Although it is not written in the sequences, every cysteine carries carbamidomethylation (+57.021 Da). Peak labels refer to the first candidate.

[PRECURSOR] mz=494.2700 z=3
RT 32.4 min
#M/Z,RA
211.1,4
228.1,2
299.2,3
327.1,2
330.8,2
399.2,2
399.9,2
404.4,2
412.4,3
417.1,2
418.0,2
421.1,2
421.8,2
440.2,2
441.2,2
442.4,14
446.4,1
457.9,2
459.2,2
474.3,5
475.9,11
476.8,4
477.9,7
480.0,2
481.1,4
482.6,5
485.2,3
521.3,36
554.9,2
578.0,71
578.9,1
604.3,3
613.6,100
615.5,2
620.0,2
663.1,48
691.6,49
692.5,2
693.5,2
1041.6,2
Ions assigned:
228.1: a3
299.2: a4
327.1: b4
412.4: a5
440.2: b5
442.4: y11^3
477.9: y7^2
521.3: y8^2
578.0: y9^2
604.3: y10-H2O^2
613.6: y10^2
663.1: y11^2
691.6: y12^2
Proposed peptides:
- VGVAISFFNEKNR (confidence 0.99)
Modifications: none; Formula: C67H105N19O19; Monoisotopic mass: 1479.7834 Da; Bonds covered: 6 of 12; Protein's organism: Trypanosoma brucei; Order taken from the database: F7-R13

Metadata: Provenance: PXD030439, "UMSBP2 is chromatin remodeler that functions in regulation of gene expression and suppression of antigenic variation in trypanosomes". Sample from Trypanosoma brucei. Sample details: material: cell lysate; treatment: affinity pull-down with TbUMSBP2 bait; extract: high-salt eluate, SDS-PAGE gel band, tryptic digest. The protease used was trypsin. Note that the data were acquired on LTQ Orbitrap with CID fragmentation. Expect fragment mass errors of up to 0.5 m/z.